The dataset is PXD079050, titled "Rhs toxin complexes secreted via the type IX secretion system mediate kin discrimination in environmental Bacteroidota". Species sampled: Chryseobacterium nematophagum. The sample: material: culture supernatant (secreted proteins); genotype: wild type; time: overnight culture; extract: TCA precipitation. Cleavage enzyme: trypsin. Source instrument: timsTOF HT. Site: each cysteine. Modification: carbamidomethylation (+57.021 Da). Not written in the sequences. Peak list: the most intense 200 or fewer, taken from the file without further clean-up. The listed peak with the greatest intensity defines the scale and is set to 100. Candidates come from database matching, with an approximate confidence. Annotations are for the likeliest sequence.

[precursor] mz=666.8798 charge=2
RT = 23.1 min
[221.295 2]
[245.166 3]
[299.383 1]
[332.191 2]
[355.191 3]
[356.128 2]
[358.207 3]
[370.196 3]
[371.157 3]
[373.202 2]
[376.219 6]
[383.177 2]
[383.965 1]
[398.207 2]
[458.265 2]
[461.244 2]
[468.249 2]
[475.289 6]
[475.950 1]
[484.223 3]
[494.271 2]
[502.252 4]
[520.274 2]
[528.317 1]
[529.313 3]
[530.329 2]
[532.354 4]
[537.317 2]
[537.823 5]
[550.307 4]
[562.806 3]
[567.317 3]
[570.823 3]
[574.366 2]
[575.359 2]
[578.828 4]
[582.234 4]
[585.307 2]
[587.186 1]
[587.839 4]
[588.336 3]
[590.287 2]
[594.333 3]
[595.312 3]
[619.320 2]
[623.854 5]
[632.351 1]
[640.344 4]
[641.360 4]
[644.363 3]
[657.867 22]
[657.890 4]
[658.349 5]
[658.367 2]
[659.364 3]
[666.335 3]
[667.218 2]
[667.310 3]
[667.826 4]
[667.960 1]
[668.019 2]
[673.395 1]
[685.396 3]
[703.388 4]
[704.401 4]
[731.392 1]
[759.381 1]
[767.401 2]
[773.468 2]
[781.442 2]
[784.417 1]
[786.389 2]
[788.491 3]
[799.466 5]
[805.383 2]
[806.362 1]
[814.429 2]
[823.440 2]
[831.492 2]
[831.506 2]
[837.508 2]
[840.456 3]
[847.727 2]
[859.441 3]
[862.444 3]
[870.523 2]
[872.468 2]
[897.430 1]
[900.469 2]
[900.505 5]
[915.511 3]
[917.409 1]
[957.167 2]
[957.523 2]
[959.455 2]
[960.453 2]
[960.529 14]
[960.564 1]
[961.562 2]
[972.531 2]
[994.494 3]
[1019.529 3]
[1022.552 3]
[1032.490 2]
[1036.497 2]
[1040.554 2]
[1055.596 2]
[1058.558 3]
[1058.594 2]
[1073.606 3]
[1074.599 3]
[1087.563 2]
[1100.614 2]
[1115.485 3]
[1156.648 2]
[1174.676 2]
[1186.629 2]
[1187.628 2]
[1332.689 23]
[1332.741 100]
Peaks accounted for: y3 376.219, y4 475.289, y5 574.366, y6 703.388, y7 831.492, y8 960.529, y9 1073.606, y9^2 537.317, y10 1174.676, y10^2 587.839, b4 373.202, b5 502.252, b7 759.381, b9 957.523, b10 1058.558, b11 1186.629, y3-H2O 358.207, y4-NH3 458.265, y6-H2O 685.396, y9-H2O 1055.596, y9-H2O^2 528.317, y10-H2O 1156.648, y10-H2O^2 578.828, b4-H2O 355.191, b8-H2O 840.456, b10-H2O 1040.554, b11-NH3^2 585.307, a7 731.392, p-H2O^2 657.867, p-NH3^2 658.349, p 1332.741, y10^2+i 588.336, p-H2O^2+i 658.367, b11+i 1187.628
Top hit: SATLEKEVVTQK - near certain
Molecular formula: C57H101N15O21
Theoretical neutral mass: 1331.7296 Da
Share of listed intensity explained: 49%
Backbone bonds with an ion: 10 of 11
Precursor neutral mass: 1331.745 Da